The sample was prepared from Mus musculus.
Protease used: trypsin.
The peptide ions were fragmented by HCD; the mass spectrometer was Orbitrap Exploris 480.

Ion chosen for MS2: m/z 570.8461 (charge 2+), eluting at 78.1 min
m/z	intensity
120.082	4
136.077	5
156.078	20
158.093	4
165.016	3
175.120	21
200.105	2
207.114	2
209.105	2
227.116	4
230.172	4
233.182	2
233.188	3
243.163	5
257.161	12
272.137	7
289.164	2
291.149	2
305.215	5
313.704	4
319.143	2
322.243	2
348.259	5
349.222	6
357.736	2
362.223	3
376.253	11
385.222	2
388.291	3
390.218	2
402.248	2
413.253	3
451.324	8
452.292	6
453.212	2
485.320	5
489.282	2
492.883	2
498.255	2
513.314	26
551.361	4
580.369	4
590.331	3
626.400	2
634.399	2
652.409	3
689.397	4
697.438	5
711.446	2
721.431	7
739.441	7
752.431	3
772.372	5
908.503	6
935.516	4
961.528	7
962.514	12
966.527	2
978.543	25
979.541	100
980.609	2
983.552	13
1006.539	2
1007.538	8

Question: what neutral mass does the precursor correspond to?
Subtract 1.00728 from the m/z and multiply the result by 2: 1139.678 Da.

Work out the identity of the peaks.
175.12  y1
289.16  y2
402.25  y3
489.28  y4
590.33  y5
689.40  y6
452.29  b1
551.36  b2
652.41  b3
739.44  b4
158.09  y1-NH3
272.14  y2-NH3
385.22  y3-NH3
634.40  b3-H2O
721.43  b4-H2O
711.45  a4
120.08  imm(F)
305.22  tag ion

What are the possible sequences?
[TMTpro]-FVTSINR
Confidence: 0.90

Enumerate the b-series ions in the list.
b1, b2, b3 and b4.